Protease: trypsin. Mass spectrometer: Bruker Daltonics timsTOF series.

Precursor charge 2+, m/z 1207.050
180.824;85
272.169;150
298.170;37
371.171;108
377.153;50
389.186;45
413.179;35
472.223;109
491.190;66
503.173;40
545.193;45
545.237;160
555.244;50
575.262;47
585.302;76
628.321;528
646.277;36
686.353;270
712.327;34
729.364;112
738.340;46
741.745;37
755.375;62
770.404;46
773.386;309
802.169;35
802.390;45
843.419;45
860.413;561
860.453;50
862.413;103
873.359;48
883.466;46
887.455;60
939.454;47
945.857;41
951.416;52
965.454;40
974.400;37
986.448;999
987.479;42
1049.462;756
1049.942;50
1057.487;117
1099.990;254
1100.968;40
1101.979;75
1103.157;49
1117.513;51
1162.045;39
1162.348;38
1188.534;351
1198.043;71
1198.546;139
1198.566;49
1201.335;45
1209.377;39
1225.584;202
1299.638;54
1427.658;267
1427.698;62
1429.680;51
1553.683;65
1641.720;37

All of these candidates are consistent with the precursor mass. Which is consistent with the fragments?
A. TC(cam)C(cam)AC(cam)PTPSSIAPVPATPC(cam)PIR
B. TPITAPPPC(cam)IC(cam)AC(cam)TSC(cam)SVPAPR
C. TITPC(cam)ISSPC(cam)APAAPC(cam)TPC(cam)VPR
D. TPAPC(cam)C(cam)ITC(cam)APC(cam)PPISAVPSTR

C. b and y ions matched to peaks: 0 for A, 1 for B, 15 for C and 0 for D.

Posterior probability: 99%
Assignments:
272.17	y2 +PR
628.32	y5 +PC(cam)V
729.36	y6 +T
986.45	y8 +PC(cam)
1057.49	y9 +A
1225.58	y11 +PA
1553.68	y14 +PC(cam)A
1049.46	y19²⁺
1099.99	y20²⁺ +T
686.35	b6
773.39	b7 +S
860.41	b8 +S
1117.51	b10 +PC(cam)
1188.53	b11 +A
1427.66	b14 +PAA
298.17	b3-H2O
755.38	b7-H2O
939.45	b9-H2O
1198.04	prec-H2O²⁺
1198.55	prec-NH3²⁺
371.17	int PC(cam)I
472.22	int ITPC(cam)
545.24	int PC(cam)ISS